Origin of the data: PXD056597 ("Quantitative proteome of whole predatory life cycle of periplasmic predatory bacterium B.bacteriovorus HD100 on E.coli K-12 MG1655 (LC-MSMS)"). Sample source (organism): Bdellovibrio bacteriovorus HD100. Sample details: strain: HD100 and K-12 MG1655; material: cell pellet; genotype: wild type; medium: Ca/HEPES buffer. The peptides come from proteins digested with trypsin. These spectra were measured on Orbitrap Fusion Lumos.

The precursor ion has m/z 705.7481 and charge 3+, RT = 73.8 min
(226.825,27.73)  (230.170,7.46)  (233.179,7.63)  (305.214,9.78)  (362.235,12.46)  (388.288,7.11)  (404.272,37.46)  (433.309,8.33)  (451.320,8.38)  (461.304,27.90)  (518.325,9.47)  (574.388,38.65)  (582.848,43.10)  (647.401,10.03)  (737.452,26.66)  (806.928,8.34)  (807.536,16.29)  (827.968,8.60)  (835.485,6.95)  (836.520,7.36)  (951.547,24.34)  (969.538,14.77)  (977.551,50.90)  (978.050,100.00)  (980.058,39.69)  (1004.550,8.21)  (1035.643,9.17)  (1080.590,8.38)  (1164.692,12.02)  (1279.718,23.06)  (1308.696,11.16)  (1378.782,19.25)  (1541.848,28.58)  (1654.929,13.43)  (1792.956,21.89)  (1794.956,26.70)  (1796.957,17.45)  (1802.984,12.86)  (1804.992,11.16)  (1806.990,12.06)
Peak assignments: 807.54 (y4); 404.27 (y4++); 1035.64 (y6); 518.33 (y6++); 1164.69 (y7); 582.85 (y7++); 1279.72 (y8); 1378.78 (y9); 1541.85 (y10); 1654.93 (y11); 827.97 (y11++); 362.24 (b1); 461.30 (b2); 574.39 (b3); 737.45 (b4); 836.52 (b5); 951.55 (b6); 1080.59 (b7); 1308.70 (b9); 433.31 (a2); 305.21 (tag ion)
Assignment: [+304.2071]-GVIYVDEIDK[+304.2071]ISR 0.99
Elemental formula: C83[13C]14H161N19[15N]4O28; Calculated mass: 2114.2233 Da; Matched intensity: 50%; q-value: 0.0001; Protein: ATP-dependent Clp protease ATP-binding subunit ClpX (clpX, Q6MH12); Protein positions: 179-191